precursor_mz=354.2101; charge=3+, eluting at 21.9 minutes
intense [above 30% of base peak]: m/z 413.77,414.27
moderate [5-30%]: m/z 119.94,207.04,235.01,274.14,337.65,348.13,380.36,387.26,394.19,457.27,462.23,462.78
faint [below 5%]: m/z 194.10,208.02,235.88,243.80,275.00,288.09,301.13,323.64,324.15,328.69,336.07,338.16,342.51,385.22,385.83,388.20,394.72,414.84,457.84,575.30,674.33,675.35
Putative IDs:
#1 FSPKDVLVR (99%)
Modified residues: none
Molecular formula: C49H81N13O13
Monoisotopic mass: 1059.6077 Da
Mass error: +0.7 ppm
Matched intensity: 65%
Bonds covered: 5 of 8
Neutral mass: 1059.608 Da
Termini: one end was not made by the enzyme
Stretches of unproven order: P3-D5, V8-R9
Ion assignments:
* 194.10 = y3 2+
* 207.04 = a2
* 235.01 = b2
* 274.14 = y2
* 337.65 = b6 2+
* 348.13 = precursor-H2O 3+
* 385.22 = b7-H2O 2+
* 387.26 = y3
* 388.20 = y3 isotope
* 394.19 = b7 2+
* 413.77 = y7 2+
* 457.27 = y8 2+
* 575.30 = b5
* 674.33 = b6
* 675.35 = b6 isotope

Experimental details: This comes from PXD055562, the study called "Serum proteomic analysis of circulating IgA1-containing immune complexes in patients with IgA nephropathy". Taxon: Homo sapiens. Digested with trypsin. The measurements were made on LTQ Orbitrap Velos. MS2 resolution: low (0.5 m/z tolerance).